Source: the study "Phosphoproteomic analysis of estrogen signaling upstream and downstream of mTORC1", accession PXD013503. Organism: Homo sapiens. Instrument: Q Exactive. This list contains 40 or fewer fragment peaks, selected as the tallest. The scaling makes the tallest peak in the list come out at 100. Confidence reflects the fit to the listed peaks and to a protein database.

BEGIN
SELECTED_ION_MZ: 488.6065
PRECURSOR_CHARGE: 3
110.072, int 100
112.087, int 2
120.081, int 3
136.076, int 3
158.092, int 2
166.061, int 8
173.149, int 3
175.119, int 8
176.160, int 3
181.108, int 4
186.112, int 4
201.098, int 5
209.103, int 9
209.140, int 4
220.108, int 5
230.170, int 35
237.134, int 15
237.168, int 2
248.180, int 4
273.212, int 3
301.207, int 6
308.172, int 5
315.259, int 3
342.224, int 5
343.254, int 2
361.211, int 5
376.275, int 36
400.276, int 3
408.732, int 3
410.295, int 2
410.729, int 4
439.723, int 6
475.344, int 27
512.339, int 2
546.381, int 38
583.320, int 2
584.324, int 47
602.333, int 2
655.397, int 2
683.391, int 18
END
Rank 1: [TMT6plex]-AVS[Phospho]DVHAVK[TMT6plex]
Probability: 99%
Calculated monoisotopic mass: 1462.7951 Da
Precursor mass error: +1.8 ppm
Explained intensity: 81%
Cleavages seen: 6 of 8
Protein match: Zinc finger protein 652 (ZNF652, Q9Y2D9)
Organism: Homo sapiens
Observed mass: 1462.798 Da
Order not fixed by the main ion series: S3-V5
Matched peaks:
mz,ion
110.072,immonium H
181.108,internal HA-CO
209.103,internal HA
209.140,internal VH-CO
230.170,intact tag
237.134,internal VH
273.212,a1
301.207,b1
308.172,internal VHA
342.224,y4^2
376.275,y1
400.276,b2
410.729,b6-H3PO4^2
475.344,y2
546.381,y3
584.324,b4-H3PO4
683.391,b5-H3PO4